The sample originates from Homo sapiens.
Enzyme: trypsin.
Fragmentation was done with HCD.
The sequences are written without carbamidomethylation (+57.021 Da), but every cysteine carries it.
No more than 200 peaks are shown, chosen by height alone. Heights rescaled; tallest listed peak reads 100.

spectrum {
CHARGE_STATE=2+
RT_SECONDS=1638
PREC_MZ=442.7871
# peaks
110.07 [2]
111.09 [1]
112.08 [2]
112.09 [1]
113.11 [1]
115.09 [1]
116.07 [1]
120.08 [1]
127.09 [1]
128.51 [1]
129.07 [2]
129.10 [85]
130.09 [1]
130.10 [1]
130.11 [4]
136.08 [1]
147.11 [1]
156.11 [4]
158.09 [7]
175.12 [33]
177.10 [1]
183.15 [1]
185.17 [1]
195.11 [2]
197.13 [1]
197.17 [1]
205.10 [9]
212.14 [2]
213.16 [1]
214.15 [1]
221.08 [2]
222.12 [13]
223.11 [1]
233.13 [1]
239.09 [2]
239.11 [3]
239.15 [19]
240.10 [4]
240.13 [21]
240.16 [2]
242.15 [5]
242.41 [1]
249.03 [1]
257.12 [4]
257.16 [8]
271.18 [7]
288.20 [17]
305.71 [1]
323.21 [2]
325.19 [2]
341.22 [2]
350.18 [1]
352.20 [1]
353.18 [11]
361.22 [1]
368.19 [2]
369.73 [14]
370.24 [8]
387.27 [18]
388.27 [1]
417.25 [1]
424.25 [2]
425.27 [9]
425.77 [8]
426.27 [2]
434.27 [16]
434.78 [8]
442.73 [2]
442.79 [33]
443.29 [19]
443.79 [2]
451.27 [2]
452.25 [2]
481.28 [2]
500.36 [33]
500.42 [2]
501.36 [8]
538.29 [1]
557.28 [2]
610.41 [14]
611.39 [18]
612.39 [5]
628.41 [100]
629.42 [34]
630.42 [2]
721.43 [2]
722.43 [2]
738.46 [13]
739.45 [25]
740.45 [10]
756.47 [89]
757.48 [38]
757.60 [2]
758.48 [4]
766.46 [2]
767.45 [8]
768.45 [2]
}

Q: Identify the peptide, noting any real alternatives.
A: KQQLVLR
Confidence: 0.99

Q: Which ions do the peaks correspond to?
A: 628.41 y5 | 756.47 y6 | 757.48 y6 iso1 | 629.42 y5 iso1 | 175.12 y1 | 442.79 parent(2+) | 500.36 y4 | 739.45 y6-NH3 | 240.13 b2-NH3 | 239.15 b2-H2O | 443.29 parent(2+) iso1 | 387.27 y3 | 611.39 y5-NH3 | 288.20 y2 | 434.27 parent-NH3(2+) | 740.45 y6-NH3 iso1 | 501.36 y4 iso1 | 370.24 y3-NH3 | 257.16 b2 | 434.78 parent-NH3(2+) iso1 | 271.18 y2-NH3 | 158.09 y1-NH3 | 612.39 y5-NH3 iso1 | 242.15 QL internal | 758.48 y6 iso2 | 257.12 QQ internal | 368.19 b3-NH3 | 481.28 b4-NH3 | 630.42 y5 iso2 | 341.22 QLV internal | 240.16 b2-H2O iso1 | 443.79 parent(2+) iso2 | 214.15 QL-CO internal | 388.27 y3 iso1 | 213.16 LV internal | 112.09 immonium R-NH3 | 185.17 LV-CO internal

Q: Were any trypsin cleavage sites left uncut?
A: Yes: after K1 (1 in all).

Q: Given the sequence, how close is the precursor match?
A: Referenced to the computed m/z of 442.7874, the error is -0.8 ppm.

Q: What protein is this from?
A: S-adenosylmethionine-dependent nucleotide dehydratase RSAD2 (RSAD2, Q8WXG1), residues 48 to 54.